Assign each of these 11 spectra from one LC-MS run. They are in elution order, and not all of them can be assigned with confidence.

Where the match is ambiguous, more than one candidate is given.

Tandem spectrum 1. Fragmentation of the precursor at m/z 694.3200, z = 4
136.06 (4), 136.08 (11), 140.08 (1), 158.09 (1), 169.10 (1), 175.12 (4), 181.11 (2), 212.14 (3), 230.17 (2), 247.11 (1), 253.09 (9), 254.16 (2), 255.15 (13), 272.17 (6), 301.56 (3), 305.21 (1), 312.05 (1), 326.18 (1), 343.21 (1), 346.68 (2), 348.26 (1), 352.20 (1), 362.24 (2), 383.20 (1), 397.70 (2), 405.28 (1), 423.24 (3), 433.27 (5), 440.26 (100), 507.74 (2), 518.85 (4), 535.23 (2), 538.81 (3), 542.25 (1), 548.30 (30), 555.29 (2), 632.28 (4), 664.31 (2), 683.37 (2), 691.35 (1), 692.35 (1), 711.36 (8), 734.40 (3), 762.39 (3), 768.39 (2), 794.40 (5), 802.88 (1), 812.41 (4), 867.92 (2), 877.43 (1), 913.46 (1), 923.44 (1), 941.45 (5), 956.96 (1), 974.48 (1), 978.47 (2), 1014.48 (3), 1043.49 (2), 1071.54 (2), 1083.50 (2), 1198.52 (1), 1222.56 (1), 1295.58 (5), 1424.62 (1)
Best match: [TMTpro]-GADYTEPDS[Phospho]PREPPGGAHDPAPR as its M+1 isotope (0.99)
Peak annotations: 440.26 [y4] | 548.30 [b3] | 255.15 [y2-NH3] | 136.08 [Y immonium] | 253.09 [int(HD)] | 711.36 [b4] | 272.17 [y2] | 941.45 [b6] | 433.27 [b2] | 794.40 [b5-H2O] | 175.12 [y1] | 812.41 [b5] | 423.24 [y4-NH3] | 555.29 [y5] | 362.24 [b1] | 1071.54 [y11] | 254.16 [y2-H2O] | 867.92 [y17-H3PO4 2+] | 346.68 [y6 2+] | 683.37 [a4] | 535.23 [int(PGGAHD)] | 923.44 [b6-H2O] | 877.43 [y9] | 383.20 [int(PRE)] | 692.35 [y6] | 343.21 [y3] | 169.10 [int(PA)] | 326.18 [y3-NH3] | 802.88 [b12-H3PO4 2+] | 1222.56 [b9-H3PO4] | 158.09 [y1-NH3] | 913.46 [a6] | 405.28 [a2] | 305.21 [intact tag] | 956.96 [b16-H3PO4 2+] | 974.48 [y10]

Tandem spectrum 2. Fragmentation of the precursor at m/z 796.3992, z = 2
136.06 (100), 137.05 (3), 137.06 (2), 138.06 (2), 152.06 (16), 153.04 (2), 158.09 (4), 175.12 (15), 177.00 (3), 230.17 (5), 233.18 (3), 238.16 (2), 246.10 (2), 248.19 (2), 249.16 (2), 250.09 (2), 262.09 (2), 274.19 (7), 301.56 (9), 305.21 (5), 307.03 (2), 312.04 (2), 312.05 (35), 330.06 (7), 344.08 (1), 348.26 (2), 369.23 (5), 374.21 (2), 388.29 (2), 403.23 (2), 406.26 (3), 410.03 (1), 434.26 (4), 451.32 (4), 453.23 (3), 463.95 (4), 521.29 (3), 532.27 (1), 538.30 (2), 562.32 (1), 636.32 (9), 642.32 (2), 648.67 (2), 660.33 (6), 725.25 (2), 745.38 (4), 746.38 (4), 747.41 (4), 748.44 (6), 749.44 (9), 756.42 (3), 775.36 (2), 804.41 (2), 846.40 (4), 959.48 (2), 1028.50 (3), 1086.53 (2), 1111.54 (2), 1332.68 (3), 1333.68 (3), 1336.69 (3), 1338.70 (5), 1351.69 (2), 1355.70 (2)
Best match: [TMTpro]-EQNS[Phospho]PIYISR as its M+1 isotope (0.75)
Peak annotations: 175.12 [y1] | 749.44 [y6 iso1] | 748.44 [y6] | 305.21 [intact tag] | 746.38 [b4-H3PO4 iso1] | 434.26 [b1] | 745.38 [b4-H3PO4] | 158.09 [y1-NH3] | 406.26 [a1] | 538.30 [y4] | 562.32 [b2]

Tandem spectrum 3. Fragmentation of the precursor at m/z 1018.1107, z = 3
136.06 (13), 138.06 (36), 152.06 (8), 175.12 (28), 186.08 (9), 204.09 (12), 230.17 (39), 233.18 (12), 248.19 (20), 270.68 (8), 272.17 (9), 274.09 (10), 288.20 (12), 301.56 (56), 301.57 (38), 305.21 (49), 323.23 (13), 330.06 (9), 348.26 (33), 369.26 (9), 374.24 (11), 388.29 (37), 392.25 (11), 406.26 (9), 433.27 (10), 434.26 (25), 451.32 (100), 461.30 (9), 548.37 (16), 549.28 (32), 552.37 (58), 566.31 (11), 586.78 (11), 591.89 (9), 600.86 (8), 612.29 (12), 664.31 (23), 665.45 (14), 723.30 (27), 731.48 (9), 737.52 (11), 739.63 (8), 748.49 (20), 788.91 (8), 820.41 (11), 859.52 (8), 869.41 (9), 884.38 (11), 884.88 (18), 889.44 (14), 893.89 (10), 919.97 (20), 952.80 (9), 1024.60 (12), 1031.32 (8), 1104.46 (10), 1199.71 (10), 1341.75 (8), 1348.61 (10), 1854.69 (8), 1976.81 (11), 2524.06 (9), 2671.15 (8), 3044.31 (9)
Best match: [TMTpro]-EDDRSQHS[Phospho]S[Phospho]GNGNDFEM[Oxidation]ITK[TMTpro] as its M+1 isotope (0.55) or [TMTpro]-EDDRS[Phospho]QHS[Phospho]SGNGNDFEM[Oxidation]ITK[TMTpro] as its M+1 isotope (0.15) or [TMTpro]-EDDRS[Phospho]QHSS[Phospho]GNGNDFEM[Oxidation]ITK[TMTpro] as its M+1 isotope (0.10)
Same sequence; the site is what is uncertain.
Peak annotations (top candidate): 451.32 [y1] | 552.37 [y2] | 305.21 [intact tag] | 549.28 [b2] | 434.26 [b1] | 664.31 [b3] | 748.49 [y4-CH4SO] | 665.45 [y3] | 889.44 [b5-H2O] | 1024.60 [y6-CH4SO] | 820.41 [b4] | 586.78 [b7 2+] | 406.26 [a1]

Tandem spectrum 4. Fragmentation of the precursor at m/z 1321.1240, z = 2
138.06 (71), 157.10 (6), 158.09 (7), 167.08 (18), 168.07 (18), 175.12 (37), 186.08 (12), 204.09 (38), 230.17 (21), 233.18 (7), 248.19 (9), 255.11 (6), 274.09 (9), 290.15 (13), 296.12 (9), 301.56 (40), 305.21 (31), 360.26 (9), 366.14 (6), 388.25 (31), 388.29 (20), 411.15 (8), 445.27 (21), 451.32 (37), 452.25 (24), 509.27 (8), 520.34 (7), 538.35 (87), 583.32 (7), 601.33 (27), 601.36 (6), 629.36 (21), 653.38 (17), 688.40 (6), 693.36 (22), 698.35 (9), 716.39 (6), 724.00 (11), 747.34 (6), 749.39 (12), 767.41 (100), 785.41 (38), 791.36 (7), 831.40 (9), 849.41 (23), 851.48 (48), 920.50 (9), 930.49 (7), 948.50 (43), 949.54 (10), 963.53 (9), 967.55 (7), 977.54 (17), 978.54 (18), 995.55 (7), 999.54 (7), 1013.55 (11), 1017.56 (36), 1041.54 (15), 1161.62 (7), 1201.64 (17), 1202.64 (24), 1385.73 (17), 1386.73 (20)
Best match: [TMTpro]-M[Oxidation]GPSSS[Phospho]PIPSPSPS[Phospho]PTDSK[TMTpro] as its M+1 isotope (0.65) or [TMTpro]-M[Oxidation]GPSS[Phospho]SPIPSPSPS[Phospho]PTDSK[TMTpro] as its M+1 isotope (0.20)
Same sequence; the site is what is uncertain.
Peak annotations (top candidate): 538.35 [y2] | 851.48 [y5] | 451.32 [y1] | 1017.56 [y7-H3PO4] | 305.21 [intact tag] | 1202.64 [y9-H3PO4 iso1] | 452.25 [b1] | 849.41 [b6-H3PO4] | 693.36 [b4] | 445.27 [b2-CH4SO] | 629.36 [b4-CH4SO] | 1386.73 [y11-H3PO4 iso1] | 1385.73 [y11-H3PO4] | 653.38 [y3] | 1201.64 [y9-H3PO4] | 920.50 [y6-H3PO4] | 509.27 [b2] | 520.34 [y2-H2O] | 716.39 [b5-CH4SO]

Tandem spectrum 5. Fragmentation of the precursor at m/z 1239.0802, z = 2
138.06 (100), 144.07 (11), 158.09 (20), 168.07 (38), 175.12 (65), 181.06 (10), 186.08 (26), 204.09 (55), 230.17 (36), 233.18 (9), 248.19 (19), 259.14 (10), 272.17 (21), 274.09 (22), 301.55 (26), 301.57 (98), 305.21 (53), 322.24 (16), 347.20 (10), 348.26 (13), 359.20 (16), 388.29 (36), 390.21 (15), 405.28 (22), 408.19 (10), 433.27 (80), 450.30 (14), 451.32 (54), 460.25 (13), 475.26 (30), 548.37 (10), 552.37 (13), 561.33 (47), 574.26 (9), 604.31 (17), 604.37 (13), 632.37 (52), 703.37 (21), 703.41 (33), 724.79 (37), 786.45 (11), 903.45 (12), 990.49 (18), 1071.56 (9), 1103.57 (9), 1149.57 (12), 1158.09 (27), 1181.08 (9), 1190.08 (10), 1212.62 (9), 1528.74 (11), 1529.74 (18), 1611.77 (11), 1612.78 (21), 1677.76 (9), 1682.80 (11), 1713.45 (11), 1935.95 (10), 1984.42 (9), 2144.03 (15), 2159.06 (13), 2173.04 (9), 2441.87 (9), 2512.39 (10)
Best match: [TMTpro]-QQAAM[Oxidation]GS[Phospho]QGNLSAEVEQATR as its M+1 isotope (0.98)
Peak annotations: 433.27 [b1] | 175.12 [y1] | 305.21 [intact tag] | 632.37 [b3] | 561.33 [b2] | 703.41 [b4] | 475.26 [y4] | 405.28 [a1] | 703.37 [y6] | 158.09 [y1-NH3] | 990.49 [y9] | 1529.74 [y15-H3PO4 iso1] | 604.31 [y5] | 604.37 [a3] | 903.45 [y8] | 1528.74 [y15-H3PO4] | 786.45 [b5-CH4SO] | 259.14 [y2-NH3] | 347.20 [y3] | 1103.57 [y10]

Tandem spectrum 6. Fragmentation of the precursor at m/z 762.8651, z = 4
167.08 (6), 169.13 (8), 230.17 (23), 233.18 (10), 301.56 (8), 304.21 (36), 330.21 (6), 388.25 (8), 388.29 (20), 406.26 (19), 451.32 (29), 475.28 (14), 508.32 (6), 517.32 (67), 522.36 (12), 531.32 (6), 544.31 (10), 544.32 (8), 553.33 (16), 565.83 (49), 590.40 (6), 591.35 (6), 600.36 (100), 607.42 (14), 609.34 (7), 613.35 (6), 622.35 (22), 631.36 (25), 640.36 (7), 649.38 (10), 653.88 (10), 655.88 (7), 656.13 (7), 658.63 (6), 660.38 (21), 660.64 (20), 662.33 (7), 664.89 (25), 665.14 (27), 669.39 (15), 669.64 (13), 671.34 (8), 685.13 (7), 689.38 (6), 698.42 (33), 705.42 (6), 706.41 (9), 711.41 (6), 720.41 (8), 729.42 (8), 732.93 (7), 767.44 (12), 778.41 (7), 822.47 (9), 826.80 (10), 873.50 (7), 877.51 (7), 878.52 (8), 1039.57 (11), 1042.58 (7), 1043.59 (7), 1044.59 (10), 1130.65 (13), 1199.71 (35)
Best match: [TMTpro]-TS[Phospho]S[Phospho]K[TMTpro]ESS[Phospho]PVPS[Phospho]PTLDRK[TMTpro] (0.30) or [TMTpro]-TS[Phospho]SK[TMTpro]ES[Phospho]S[Phospho]PVPS[Phospho]PTLDRK[TMTpro] (0.25) or [TMTpro]-TSS[Phospho]K[TMTpro]ES[Phospho]S[Phospho]PVPS[Phospho]PTLDRK[TMTpro] (0.10)
Same sequence; the site is what is uncertain.
Peak annotations (top candidate): 600.36 [y8-H3PO4 2+] | 517.32 [y6 2+] | 304.21 [y2 2+] | 1199.71 [y8-H3PO4] | 698.42 [y10-H3PO4 2+] | 451.32 [y1] | 406.26 [b1] | 475.28 [b2-H3PO4] | 607.42 [y2] | 705.42 [y3-NH3] | 508.32 [y6-H2O 2+] | 590.40 [y2-NH3]

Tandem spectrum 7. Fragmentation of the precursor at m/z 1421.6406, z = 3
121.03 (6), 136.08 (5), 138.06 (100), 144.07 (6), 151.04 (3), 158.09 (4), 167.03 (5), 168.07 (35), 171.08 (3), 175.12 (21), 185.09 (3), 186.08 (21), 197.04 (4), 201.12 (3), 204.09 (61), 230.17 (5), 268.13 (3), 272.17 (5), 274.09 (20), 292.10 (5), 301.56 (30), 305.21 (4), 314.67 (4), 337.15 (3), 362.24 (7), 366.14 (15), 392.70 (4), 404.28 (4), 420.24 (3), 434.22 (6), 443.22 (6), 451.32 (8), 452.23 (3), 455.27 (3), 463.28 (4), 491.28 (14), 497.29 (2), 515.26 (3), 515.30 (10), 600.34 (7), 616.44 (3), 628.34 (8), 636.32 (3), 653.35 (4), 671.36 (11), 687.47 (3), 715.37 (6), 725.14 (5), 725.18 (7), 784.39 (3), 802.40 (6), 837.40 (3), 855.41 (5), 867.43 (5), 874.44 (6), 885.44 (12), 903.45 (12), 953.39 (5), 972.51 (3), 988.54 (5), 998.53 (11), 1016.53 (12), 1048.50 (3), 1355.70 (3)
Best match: [TMTpro]-GEHSSTLPAST[Phospho]PSYTSGTSPTSLSSLEEDSDSS[Phospho]PSRR as its M+1 isotope (0.35) or [TMTpro]-GEHSSTLPASTPSYTSGTSPTSLSSLEEDS[Phospho]DS[Phospho]SPSRR as its M+1 isotope (0.10) or [TMTpro]-GEHSSTLPAST[Phospho]PSYTSGTSPTSLSSLEEDSDS[Phospho]SPSRR as its M+1 isotope (0.05) or [TMTpro]-GEHSSTLPASTPSYTSGTS[Phospho]PTSLSSLEEDSDS[Phospho]SPSRR as its M+1 isotope (0.05)
Same sequence; the site is what is uncertain.
Peak annotations (top candidate): 175.12 [y1] | 491.28 [b2] | 1016.53 [b7] | 903.45 [b6] | 885.44 [b6-H2O] | 998.53 [b7-H2O] | 671.36 [y6-H3PO4] | 515.30 [y4] | 628.34 [b3] | 362.24 [b1] | 600.34 [a3] | 715.37 [b4] | 802.40 [b5] | 443.22 [b6-H2O 2+] | 136.08 [Y immonium] | 988.54 [a7] | 953.39 [y8-H2O] | 305.21 [intact tag] | 392.70 [b5-H2O 2+] | 158.09 [y1-NH3] | 314.67 [b3 2+] | 463.28 [a2] | 452.23 [b6 2+] | 784.39 [b5-H2O] | 497.29 [y4-H2O]

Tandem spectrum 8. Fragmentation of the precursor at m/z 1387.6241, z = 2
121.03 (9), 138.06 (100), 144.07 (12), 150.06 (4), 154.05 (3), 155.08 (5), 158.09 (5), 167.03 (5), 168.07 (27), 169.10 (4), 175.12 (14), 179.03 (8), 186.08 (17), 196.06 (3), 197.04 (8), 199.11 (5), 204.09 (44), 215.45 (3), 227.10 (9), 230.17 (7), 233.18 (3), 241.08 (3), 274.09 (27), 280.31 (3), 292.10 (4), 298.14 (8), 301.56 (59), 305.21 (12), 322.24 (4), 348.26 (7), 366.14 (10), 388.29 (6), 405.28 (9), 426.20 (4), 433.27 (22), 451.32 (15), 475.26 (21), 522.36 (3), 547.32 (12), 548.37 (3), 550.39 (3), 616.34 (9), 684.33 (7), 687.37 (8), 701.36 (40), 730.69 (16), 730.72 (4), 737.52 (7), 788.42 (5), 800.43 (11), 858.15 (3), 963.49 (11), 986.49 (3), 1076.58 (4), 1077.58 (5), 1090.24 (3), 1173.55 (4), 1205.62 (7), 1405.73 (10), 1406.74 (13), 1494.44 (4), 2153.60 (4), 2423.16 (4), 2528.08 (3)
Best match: [TMTpro]-QNS[Phospho]ATES[Phospho]ADSIEIYVPEAQTR as its M+1 isotope (0.80) or [TMTpro]-QNSAT[Phospho]ES[Phospho]ADSIEIYVPEAQTR as its M+1 isotope (0.10)
Same sequence; the site is what is uncertain.
Peak annotations (top candidate): 701.36 [y6] | 433.27 [b1] | 475.26 [y4] | 175.12 [y1] | 1406.74 [y12 iso1] | 547.32 [b2] | 305.21 [intact tag] | 963.49 [y8] | 800.43 [y7] | 1405.73 [y12] | 405.28 [a1] | 616.34 [b3-H3PO4] | 687.37 [b4-H3PO4] | 298.14 [int(PEA)] | 684.33 [y6-NH3] | 1205.62 [y10] | 1077.58 [y9 iso1] | 158.09 [y1-NH3] | 788.42 [b5-H3PO4] | 1076.58 [y9] | 426.20 [int(PEAQ)]

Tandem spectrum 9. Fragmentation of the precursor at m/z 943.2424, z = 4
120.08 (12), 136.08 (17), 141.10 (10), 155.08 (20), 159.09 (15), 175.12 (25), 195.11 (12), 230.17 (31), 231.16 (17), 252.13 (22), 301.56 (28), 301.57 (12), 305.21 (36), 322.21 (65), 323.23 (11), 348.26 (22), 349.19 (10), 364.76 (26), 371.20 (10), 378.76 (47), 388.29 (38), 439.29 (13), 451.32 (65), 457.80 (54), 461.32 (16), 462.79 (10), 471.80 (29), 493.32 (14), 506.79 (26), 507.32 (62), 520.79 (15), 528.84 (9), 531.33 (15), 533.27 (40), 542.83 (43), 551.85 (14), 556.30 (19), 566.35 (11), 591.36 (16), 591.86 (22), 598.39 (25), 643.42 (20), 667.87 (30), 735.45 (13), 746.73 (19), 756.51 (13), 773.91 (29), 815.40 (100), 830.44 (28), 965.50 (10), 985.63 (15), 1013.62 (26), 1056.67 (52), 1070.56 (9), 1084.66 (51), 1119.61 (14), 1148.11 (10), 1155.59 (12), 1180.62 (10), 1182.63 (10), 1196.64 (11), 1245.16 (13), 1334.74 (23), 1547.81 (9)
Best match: [TMTpro]-RLS[Phospho]LWAAPPGPPLSGGLS[Phospho]PDSK[TMTpro]PGGAPSSSR as its M+2 isotope (0.75) or [TMTpro]-RLS[Phospho]LWAAPPGPPLS[Phospho]GGLSPDSK[TMTpro]PGGAPSSSR as its M+2 isotope (0.20)
Same sequence; the site is what is uncertain.
Peak annotations (top candidate): 815.40 [y9] | 322.21 [b3-H3PO4 2+] | 507.32 [b6-H3PO4 2+] | 1084.66 [b7-H3PO4] | 378.76 [b4-H3PO4 2+] | 542.83 [b7-H3PO4 2+] | 533.27 [y5] | 305.21 [intact tag] | 667.87 [y11 2+] | 471.80 [b5-H3PO4 2+] | 773.91 [y13 2+] | 1013.62 [b6-H3PO4] | 175.12 [y1] | 1334.74 [y11] | 591.86 [b8-H3PO4 2+ iso1] | 252.13 [int(PPG)] | 155.08 [int(PG)] | 643.42 [b3-H3PO4] | 556.30 [b6 2+] | 231.16 [b1 2+] | 591.36 [b8-H3PO4 2+] | 461.32 [b1] | 520.79 [b5 2+] | 159.09 [W immonium] | 756.51 [b4-H3PO4] | 195.11 [int(PP)] | 1182.63 [b7] | 371.20 [b3 2+] | 349.19 [y3] | 965.50 [y18-H3PO4 2+] | 1070.56 [y20-H3PO4 2+]

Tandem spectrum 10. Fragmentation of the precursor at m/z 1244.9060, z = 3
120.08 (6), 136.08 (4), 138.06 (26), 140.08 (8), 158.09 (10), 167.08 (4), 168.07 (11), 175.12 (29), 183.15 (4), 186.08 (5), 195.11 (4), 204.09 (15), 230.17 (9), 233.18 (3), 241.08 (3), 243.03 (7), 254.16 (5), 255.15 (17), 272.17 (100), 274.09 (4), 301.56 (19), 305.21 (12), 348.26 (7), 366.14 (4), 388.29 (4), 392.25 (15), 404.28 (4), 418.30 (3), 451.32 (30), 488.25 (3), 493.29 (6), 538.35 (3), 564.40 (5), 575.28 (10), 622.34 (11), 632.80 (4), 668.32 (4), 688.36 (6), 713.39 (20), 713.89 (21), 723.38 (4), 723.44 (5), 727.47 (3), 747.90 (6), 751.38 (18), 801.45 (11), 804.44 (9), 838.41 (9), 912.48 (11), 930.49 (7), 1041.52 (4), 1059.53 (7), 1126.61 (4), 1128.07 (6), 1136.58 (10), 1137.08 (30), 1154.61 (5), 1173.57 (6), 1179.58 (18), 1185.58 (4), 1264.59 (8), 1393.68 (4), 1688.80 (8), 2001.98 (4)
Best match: [TMTpro]-STEESLS[Phospho]EDAFTESELS[Phospho]PIREELLSSEPR as its M+1 isotope (0.95)
Peak annotations: 272.17 [y2] | 1137.08 [y20-H3PO4 2+ iso1] | 175.12 [y1] | 713.89 [y12 2+ iso1] | 713.39 [y12 2+] | 751.38 [b4] | 255.15 [y2-NH3] | 392.25 [b1] | 305.21 [intact tag] | 622.34 [b3] | 912.48 [y8-H2O] | 801.45 [y7] | 1136.58 [y20-H3PO4 2+] | 158.09 [y1-NH3] | 575.28 [y5] | 804.44 [y14-H3PO4 2+] | 838.41 [b5] | 1264.59 [b9-H3PO4] | 930.49 [y8] | 1059.53 [y9] | 120.08 [F immonium] | 688.36 [y6] | 493.29 [b2] | 747.90 [y13-H3PO4 2+] | 254.16 [y2-H2O] | 1041.52 [y9-H2O] | 723.38 [a4] | 488.25 [y4]

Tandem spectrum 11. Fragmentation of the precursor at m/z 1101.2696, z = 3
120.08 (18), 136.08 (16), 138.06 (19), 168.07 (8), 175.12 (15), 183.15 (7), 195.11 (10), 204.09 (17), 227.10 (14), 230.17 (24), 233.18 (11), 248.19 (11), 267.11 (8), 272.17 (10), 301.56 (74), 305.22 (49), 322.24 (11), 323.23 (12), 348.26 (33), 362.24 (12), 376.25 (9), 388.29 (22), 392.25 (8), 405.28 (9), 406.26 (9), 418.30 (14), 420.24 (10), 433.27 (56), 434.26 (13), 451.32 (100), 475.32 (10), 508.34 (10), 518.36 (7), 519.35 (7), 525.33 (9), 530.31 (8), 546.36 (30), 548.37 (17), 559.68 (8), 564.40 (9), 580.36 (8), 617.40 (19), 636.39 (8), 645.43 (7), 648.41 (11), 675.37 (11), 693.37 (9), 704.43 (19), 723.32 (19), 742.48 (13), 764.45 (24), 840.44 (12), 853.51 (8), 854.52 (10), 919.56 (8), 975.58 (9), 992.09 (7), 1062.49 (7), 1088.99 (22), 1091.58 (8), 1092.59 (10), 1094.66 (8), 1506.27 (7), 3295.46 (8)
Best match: [TMTpro]-QIASLTGLVQS[Phospho]ALLRGSEPETPSEK[TMTpro] as its M+2 isotope (0.65) or [TMTpro]-QIASLT[Phospho]GLVQSALLRGSEPETPSEK[TMTpro] as its M+2 isotope (0.15) or [TMTpro]-QIASLTGLVQSALLRGS[Phospho]EPETPSEK[TMTpro] as its M+2 isotope (0.05)
Same sequence; the site is what is uncertain.
Peak annotations (top candidate): 451.32 [y1] | 433.27 [b1] | 305.22 [intact tag] | 546.36 [b2] | 764.45 [y4] | 704.43 [b4] | 617.40 [b3] | 1092.59 [y7 iso1] | 975.58 [b7] | 405.28 [a1] | 1091.58 [y7] | 919.56 [b15-H3PO4 2+] | 580.36 [y2] | 518.36 [a2]

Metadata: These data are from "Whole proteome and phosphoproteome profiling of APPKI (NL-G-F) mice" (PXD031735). The sample comes from Mus musculus. Brains lysed, digested, labeled with 16 TMT tags and pooled; basic pH RP fractionation, 95% phosphopeptide enrichment and 5% whole proteome; nano-LC 2.5 h (proteome) or 4 h (phospho) gradient on Q Exactive HF. The sample: material: brain. Proteins were cut into peptides with trypsin. Acquired on Q Exactive HF with HCD.